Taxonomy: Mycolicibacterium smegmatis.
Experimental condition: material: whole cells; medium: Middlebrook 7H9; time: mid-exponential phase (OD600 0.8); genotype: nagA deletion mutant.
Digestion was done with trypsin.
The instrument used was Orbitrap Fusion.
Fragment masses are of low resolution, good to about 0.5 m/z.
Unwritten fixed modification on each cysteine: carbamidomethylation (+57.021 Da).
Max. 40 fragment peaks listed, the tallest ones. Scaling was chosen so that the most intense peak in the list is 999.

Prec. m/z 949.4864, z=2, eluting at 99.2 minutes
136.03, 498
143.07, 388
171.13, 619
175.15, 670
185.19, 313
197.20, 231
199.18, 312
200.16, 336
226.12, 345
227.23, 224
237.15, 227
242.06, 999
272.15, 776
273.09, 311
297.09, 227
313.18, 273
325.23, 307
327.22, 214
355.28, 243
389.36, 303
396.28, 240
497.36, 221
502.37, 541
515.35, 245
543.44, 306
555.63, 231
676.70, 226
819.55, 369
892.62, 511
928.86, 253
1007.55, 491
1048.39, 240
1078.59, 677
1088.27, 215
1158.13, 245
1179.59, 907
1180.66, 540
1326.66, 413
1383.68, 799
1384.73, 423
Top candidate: AVAATTGFTADFQDLITR
Confidence: 0.99
Chemical formula: C84H132N22O28
Explained intensity: 58%
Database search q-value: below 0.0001
Protein match: 3-oxoadipate enol-lactone hydrolase/4-carboxymuconolactone decarboxylase (MSMEI_2542, I7FBV6)
Protein positions: 28-45
Protein's organism: Mycolicibacterium smegmatis
Observed mass: 1896.958 Da
Residues the ladder does not order: A1-V2, F12-D14, I16-T17
Fragment annotation: a2 = 143.07 | b2 = 171.13 | y1 = 175.15 | b3 = 242.06 | b4 = 313.18 | y3 = 389.36 | b5-H2O = 396.28 | b6-H2O = 497.36 | y4 = 502.37 | b6 = 515.35 | y7 = 892.62 | y8 = 1007.55 | y9 = 1078.59 | y10 = 1179.59 | y10 M+1 = 1180.66 | y11 = 1326.66 | y12 = 1383.68 | y12 M+1 = 1384.73